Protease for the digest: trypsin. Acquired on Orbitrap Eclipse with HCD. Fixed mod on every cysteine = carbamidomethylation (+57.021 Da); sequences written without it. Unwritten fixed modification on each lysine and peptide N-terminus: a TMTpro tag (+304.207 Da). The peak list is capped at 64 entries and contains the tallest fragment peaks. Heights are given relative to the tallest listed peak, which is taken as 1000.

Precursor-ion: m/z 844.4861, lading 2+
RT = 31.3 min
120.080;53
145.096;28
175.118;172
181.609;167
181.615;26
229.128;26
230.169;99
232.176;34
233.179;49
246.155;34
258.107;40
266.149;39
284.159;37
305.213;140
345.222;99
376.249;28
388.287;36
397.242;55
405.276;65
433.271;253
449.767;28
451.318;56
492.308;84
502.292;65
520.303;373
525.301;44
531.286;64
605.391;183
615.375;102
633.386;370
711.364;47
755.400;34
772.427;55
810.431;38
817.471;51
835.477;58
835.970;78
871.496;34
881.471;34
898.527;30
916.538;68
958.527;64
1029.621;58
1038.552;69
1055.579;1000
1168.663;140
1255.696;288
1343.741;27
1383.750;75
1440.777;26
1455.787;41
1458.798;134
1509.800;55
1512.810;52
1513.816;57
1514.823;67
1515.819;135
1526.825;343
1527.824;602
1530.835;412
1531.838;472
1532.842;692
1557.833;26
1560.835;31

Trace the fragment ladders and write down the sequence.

The precursor's neutral mass is 1686.958 Da, given m/z 844.4861 and charge 2+.

y ladder as read from the C-terminus, with water plus a proton (19.018) as the base:
y1 175.118: +156.100 = R
y2 246.155: +71.037 = A
y3 345.222: +99.067 = V
y? 531.286: +186.064 = a gap that fits W, or A + D, or E + G (order open)
y? 772.427: +241.141 = a gap that fits L/I + Q (order open)
y? 871.496: +99.069 = V
y? 958.527: +87.031 = S
y? 1055.579: +97.052 = P
y? 1168.663: +113.084 = L/I
y? 1255.696: +87.033 = S
What is left from the last y ion to MH+: 432.27 = Q with the terminal +304.21

b ions, from the N-terminus, starting at a proton (1.007):
b1 433.271: +432.264 = Q with the terminal +304.21
b2 520.303: +87.032 = S
b3 633.386: +113.083 = L/I
b5 817.471: +184.085 = a gap that fits P + S (order open)
b6 916.538: +99.067 = V
b7 1029.621: +113.083 = L/I
b? 1343.741: +314.120 = a gap that fits Q + W (order open)
Delta (MH+ - H2O - last b): 326.21 = a gap that this step does not resolve

b 1029.621 plus y 531.286 differs from the neutral mass plus two protons by 128.07 = Q

The steps fix QSLPSVLQ(186.064 Da)VAR, where a mass stands for residues that they leave open. L stands for leucine or isoleucine, which have the same mass.

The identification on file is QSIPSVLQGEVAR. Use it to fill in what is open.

186.064 = GE (calculated 186.064)
The peptide's calculated mass is 1686.959 Da.

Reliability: confident, 99%
Fragment ions:
175.118  y1
229.128  y2-NH3
246.155  y2
266.149  int PSV-H2O
284.159  int PSV
305.213  tag ion
345.222  y3
397.242  int IPSV
405.276  a1
433.271  b1
492.308  a2
502.292  b2-H2O
520.303  b2
525.301  int PSVLQ
531.286  y5
605.391  a3
615.375  b3-H2O
633.386  b3
755.400  y7-NH3
772.427  y7
817.471  b5
835.477  p-H2O++
835.970  p-NH3++
871.496  y8
898.527  b6-H2O
916.538  b6
958.527  y9
1029.621  b7
1038.552  y10-NH3
1055.579  y10
1168.663  y11
1255.696  y12
1343.741  b10